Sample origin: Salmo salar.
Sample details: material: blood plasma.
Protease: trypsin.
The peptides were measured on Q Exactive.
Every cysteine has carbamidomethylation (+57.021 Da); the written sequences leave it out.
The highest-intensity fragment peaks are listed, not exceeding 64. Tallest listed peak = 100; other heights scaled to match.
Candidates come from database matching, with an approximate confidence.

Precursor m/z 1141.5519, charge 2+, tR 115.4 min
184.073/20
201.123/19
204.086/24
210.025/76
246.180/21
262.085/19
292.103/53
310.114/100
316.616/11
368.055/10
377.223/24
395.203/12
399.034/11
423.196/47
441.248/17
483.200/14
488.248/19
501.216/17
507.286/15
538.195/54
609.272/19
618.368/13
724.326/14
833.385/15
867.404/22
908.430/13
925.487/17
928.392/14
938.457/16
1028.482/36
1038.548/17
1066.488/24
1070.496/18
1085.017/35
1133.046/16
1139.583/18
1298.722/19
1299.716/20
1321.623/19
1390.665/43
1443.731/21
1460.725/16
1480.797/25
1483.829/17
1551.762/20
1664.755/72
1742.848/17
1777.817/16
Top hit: CTFEVWSRPWLSDIQMVK
Estimated confidence: 90%
PTMs: only the fixed ones | Formula: C104H156N26O28S2 | Calculated mass: 2281.1024 Da | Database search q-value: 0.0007 | Residues whose order the peaks leave open: C1-T2, F3-E4, V5-R8, P9-D13, V17-K18
Peak labels:
- 246.180: y2
- 262.085: b2
- 377.223: y3
- 488.248: y4-NH3
- 538.195: b4
- 618.368: y5
- 1066.488: b8
- 1133.046: precursor-NH3^2
- 1664.755: b13
- 1777.817: b14